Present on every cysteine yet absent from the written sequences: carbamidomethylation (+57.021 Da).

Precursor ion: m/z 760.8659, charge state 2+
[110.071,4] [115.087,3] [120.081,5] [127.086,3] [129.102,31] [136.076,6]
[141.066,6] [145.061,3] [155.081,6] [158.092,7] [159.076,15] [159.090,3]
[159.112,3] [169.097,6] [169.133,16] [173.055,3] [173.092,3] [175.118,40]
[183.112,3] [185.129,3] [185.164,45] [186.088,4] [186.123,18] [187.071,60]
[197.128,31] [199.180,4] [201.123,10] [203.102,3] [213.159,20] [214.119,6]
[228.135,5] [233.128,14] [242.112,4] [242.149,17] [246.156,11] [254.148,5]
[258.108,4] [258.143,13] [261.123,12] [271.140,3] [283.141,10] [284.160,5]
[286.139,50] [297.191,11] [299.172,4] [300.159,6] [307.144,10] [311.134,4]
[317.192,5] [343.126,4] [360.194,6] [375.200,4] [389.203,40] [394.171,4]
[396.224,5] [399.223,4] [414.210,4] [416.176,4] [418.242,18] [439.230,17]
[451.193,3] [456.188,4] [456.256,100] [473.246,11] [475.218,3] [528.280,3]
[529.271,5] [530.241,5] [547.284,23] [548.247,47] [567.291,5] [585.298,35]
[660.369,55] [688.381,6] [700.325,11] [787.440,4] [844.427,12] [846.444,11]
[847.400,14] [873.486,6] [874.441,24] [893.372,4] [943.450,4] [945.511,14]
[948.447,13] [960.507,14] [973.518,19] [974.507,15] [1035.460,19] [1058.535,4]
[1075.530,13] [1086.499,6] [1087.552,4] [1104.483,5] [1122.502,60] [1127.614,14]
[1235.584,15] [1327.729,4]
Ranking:
  GEVISSTFDEPPSR (very strong, 99%)
Modified residues: none | Formula: C65H101N17O25 | Monoisotopic mass: 1519.7155 Da | Bonds covered: 9 of 13 | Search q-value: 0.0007 | Neutral mass: 1519.717 Da
Marked peaks: 120.081 [imm(F)], 158.092 [y1-NH3], 159.076 [a2], 175.118 [y1], 187.071 [b2], 258.143 [a3], 286.139 [b3], 389.203 [internal-ISST], 399.223 [b4], 439.230 [y4-NH3], 456.256 [y4], 567.291 [y5-H2O], 585.298 [y5], 700.325 [y6], 847.400 [y7], 948.447 [y8], 1104.483 [y10-H2O], 1122.502 [y10], 1235.584 [y11]

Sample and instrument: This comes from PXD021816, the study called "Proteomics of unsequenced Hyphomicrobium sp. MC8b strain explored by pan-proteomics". The material is from Hyphomicrobium sp. MC8b. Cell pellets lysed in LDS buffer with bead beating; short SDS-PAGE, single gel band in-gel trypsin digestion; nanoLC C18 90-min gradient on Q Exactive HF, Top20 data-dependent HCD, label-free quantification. Conditions of this sample: strain: MC8b; material: cells; medium: mineral minimal medium; time: exponential phase; genome: PRJEB40967. enzyme=trypsin. Instrument: Q Exactive HF.